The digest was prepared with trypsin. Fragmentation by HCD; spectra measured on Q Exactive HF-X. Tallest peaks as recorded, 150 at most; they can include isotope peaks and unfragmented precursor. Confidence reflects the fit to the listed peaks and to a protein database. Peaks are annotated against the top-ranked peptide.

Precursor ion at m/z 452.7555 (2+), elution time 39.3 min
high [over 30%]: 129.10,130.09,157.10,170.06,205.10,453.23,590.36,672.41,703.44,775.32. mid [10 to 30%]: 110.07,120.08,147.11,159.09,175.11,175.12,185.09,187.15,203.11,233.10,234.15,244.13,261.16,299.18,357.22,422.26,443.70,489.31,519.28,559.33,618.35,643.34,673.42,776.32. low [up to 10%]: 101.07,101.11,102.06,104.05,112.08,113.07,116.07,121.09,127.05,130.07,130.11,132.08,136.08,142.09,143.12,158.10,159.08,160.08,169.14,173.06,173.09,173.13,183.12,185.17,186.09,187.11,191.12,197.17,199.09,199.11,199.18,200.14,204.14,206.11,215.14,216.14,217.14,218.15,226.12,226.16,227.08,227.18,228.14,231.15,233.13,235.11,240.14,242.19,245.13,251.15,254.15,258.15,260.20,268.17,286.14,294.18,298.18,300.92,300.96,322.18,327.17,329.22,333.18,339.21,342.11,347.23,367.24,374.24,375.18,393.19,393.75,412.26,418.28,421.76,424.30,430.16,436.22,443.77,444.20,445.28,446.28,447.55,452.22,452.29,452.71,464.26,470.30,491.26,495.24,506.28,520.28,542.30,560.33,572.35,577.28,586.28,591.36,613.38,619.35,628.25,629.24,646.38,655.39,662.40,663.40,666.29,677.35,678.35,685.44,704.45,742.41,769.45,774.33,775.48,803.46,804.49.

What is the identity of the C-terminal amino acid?
K, lysine.

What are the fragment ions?
y(1) at 147.11, y(2) at 261.16, y(3) at 374.24, y(4) at 445.28, y(5) at 559.33, y(6) at 672.41, y(7) at 803.46, b(2) at 233.10, y(1)-H2O at 129.10, y(1)-NH3 at 130.09, y(2)-NH3 at 244.13, y(3)-NH3 at 357.22, y(5)-NH3 at 542.30, y(6)-NH3 at 655.39, a(2) at 205.10, internal LNA at 299.18, internal LNAL at 412.26, immonium K at 101.11, immonium M at 104.05, y(1)-H2O isotope at 130.11, a(2) isotope at 206.11, y(2)-NH3 isotope at 245.13, y(4) isotope at 446.28, y(5) isotope at 560.33, y(6) isotope at 673.42

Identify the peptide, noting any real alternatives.
TMLNALNK (99%)
Apparently also in the isolation window: TTLTAAISK (2+), giving b(2) at 203.11, y(2) at 234.15, y(3) at 347.23, y(5) at 489.31, y(6) at 590.36, y(7) at 703.44, y(8) at 804.49